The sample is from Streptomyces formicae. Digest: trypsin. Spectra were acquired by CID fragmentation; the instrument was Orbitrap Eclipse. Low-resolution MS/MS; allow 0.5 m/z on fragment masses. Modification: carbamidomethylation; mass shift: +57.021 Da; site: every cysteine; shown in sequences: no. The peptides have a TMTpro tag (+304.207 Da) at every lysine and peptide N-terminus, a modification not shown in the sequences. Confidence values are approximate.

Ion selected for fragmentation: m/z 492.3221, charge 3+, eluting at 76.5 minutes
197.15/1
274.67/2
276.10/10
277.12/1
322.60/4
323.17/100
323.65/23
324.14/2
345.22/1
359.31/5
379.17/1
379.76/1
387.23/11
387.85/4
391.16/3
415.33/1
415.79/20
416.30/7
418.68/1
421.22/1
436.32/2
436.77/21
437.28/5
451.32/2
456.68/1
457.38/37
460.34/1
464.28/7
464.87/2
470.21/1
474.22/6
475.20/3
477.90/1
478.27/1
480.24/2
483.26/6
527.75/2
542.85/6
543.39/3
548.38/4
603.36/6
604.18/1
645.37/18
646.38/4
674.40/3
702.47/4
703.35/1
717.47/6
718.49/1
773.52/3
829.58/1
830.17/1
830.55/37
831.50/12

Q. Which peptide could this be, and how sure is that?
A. VELAIPPK (confidence 99%)

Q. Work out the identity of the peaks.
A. 323.17 -> y3(2+), 830.55 -> b5, 645.37 -> y3, 831.50 -> b5 M+1, 464.28 -> b6(2+), 717.47 -> b4, 359.31 -> b4(2+), 548.38 -> y2, 451.32 -> y1, 274.67 -> y2(2+), 829.58 -> y5, 718.49 -> b4 M+1

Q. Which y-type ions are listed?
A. y1, y2, y3 and y5.

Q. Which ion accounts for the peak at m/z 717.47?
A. That's b4 at m/z 717.47, in other words the first 4 residues (VELA), charge 1+.

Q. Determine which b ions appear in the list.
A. b4, b5 and b6.